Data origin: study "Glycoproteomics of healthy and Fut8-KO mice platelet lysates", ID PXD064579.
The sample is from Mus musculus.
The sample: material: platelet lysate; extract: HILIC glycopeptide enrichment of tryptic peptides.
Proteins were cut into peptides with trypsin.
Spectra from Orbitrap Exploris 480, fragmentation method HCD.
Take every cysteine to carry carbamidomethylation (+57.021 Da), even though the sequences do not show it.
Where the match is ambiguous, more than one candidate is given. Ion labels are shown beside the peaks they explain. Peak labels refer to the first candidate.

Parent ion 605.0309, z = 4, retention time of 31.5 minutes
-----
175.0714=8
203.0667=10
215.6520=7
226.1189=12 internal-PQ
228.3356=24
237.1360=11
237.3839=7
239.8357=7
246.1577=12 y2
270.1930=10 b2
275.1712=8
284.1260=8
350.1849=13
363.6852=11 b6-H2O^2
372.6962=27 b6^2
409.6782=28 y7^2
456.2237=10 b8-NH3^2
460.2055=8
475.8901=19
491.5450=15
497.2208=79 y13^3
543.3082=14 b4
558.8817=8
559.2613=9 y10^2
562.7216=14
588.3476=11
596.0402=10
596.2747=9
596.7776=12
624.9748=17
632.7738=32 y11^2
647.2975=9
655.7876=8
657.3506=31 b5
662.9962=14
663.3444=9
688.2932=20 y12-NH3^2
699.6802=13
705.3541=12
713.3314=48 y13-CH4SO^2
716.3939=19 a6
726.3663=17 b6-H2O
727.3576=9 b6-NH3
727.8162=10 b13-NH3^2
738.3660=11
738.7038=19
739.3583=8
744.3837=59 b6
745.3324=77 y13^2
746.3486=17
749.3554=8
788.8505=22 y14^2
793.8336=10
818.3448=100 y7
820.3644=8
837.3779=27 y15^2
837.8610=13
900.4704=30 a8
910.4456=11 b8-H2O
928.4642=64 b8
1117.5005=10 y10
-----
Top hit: IRLCNSPSPQM[+15.9949]NGKPCEGEAR (99%)
Chemical formula: C96H161N33O34S3 | Monoisotopic mass: 2416.1046 Da | Mass error: -4.2 ppm | Share of listed intensity explained: 68% | Backbone bonds with an ion: 10 of 20 | Protein match: Thrombospondin-1 (Thbs1, P35441) | Residues: 459-479 | Species: Mus musculus